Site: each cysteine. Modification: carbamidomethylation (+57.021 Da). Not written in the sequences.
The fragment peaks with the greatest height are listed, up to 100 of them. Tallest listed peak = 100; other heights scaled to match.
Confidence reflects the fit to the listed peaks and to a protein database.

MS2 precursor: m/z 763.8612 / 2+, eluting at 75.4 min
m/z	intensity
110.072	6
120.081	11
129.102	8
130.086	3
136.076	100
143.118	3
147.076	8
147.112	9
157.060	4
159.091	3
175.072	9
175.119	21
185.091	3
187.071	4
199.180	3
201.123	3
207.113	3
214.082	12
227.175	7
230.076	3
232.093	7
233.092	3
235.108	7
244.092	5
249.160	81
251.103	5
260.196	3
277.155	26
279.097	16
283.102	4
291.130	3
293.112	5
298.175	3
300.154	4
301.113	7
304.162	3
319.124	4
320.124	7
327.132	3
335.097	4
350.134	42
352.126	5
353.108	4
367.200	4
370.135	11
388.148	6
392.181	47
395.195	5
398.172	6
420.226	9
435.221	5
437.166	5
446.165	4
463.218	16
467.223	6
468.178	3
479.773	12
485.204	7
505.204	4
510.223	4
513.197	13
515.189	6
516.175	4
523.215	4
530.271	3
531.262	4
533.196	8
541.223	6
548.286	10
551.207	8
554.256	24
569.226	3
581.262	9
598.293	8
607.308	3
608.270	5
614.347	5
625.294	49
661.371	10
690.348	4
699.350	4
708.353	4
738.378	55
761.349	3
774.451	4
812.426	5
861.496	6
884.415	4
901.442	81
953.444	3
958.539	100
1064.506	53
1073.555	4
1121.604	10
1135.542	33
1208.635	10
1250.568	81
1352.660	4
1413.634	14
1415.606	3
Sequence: IYDAYYLASYER
Chance of being right: 99%
Not ruled out: none in contention
Mods: none
Elemental formula: C72H99N15O22
Monoisotopic mass: 1525.7089 Da
Precursor mass error: -0.7 ppm
Intensity explained: 63%
Protein: Leucine-rich repeat protein 1 virus receptor protein (GL50803_005795, A8BGG4)
Location: 351-362
Observed mass: 1525.708 Da
Stretches of unproven order: none
Ions assigned: 136.076 [Y immonium] | 175.119 [y1] | 187.071 [internal DA] | 207.113 [internal AY-CO] | 233.092 [internal SY-H2O] | 235.108 [internal AY] | 249.160 [a2] | 251.103 [internal SY] | 277.155 [b2] | 279.097 [internal YD] | 293.112 [internal YE] | 304.162 [y2] | 327.132 [internal YY] | 350.134 [internal YDA] | 392.181 [b3] | 398.172 [internal AYY] | 435.221 [a4] | 463.218 [b4] | 467.223 [y3] | 513.197 [internal YDAY] | 554.256 [y4] | 608.270 [b5-H2O] | 625.294 [y5] | 738.378 [y6] | 884.415 [b7-H2O] | 901.442 [y7] | 1064.506 [y8] | 1135.542 [y9] | 1250.568 [y10] | 1413.634 [y11]

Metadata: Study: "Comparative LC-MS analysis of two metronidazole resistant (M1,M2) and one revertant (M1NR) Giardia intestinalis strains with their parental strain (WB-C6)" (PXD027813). This one is from Giardia lamblia ATCC 50803. Conditions of this sample: material: trophozoite cells; medium: TYI-S-33; strain: WB-C6; genotype: parental, metronidazole sensitive. The protease used was trypsin. Instrument: Q Exactive Plus; fragmentation: HCD.